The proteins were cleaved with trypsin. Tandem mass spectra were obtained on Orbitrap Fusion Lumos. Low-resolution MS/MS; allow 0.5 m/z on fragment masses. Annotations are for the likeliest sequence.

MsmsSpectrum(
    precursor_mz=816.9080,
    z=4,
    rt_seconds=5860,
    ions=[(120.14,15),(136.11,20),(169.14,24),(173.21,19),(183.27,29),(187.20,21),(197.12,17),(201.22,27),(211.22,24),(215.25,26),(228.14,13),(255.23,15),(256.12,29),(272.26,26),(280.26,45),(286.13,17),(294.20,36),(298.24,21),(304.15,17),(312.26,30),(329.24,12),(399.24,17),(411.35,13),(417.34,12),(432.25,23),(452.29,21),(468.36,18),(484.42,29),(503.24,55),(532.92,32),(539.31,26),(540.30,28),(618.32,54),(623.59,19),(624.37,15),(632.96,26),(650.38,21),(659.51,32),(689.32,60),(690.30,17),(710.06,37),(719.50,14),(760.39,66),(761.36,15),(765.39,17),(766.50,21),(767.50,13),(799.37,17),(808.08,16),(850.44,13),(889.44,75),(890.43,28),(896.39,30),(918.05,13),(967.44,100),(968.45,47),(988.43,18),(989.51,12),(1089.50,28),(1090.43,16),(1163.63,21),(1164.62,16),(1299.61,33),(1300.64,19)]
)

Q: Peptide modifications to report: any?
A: Modified: yes (carbamidomethylation on C29).

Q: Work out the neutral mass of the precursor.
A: Result 3263.603 Da; calc: (m/z − 1.00728) × 4.

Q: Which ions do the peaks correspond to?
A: b2 169.14, y2 272.26, y3 432.25, b9++ 484.42, y4 503.24, b10++ 532.92, b5 539.31, y5 618.32, y12++ 650.38, y6 689.32, y6 isotope 690.30, y7 760.39, y7 isotope 761.36, b7 765.39, b15-H2O++ 766.50, y8 889.44, y8 isotope 890.43, b8 896.39, b18-H2O++ 918.05, b9 967.44, b9 isotope 968.45, y9 988.43, y9 isotope 989.51, y10 1089.50, y10 isotope 1090.43, b11 1163.63, b11 isotope 1164.62, y12 1299.61, y12 isotope 1300.64

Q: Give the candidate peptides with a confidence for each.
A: APLQEPEMAPVTATISDTLPITVEAADAC[Carbamidomethyl]PR, 99%

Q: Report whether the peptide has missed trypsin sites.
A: None were missed.

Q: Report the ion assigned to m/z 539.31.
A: m/z 539.31 corresponds to b5, i.e. the first 5 residues (APLQE), charge 1+.

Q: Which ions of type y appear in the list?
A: y2, y3, y4, y5, y6, y7, y8, y9, y10 and y12.